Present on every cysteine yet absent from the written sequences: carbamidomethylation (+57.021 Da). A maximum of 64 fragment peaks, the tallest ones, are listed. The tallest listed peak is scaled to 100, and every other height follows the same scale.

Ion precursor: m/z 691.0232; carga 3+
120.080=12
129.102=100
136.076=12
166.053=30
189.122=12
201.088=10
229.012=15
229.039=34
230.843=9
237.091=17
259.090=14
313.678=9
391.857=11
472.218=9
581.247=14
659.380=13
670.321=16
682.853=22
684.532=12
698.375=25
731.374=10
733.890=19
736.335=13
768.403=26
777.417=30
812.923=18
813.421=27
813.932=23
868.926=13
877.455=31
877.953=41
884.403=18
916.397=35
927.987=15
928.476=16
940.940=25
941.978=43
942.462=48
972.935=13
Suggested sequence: KNQAAIQGRPPYAASAEEVA (90%)
Elemental formula: C89H143N27O30
Precursor error: -0.8 ppm
Explained intensity: 35%
Backbone bonds with an ion: 6 of 19
Organism: Homo sapiens
Measured neutral mass: 2070.048 Da
Residues whose order the peaks leave open: K1-A13, V19-A20
Interpreted peaks: 941.98 b(18)++ | 877.95 b(17)++ 13C | 877.46 b(17)++ | 777.42 b(15)++ | 813.42 b(16)++ 13C | 768.40 b(15)-H2O++ | 698.38 b(13)++ | 733.89 b(14)++ | 812.92 b(16)++ | 868.93 b(17)-NH3++ | 136.08 imm. Y | 189.12 y(2)+

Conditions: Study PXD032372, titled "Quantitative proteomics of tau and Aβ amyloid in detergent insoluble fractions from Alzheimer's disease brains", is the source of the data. organism=Homo sapiens. Conditions of this sample: material: frontal cortex; clinical group: Alzheimer's disease. Proteins were proteolysed with Lys-N. Fragmentation by HCD; spectra measured on Orbitrap Eclipse.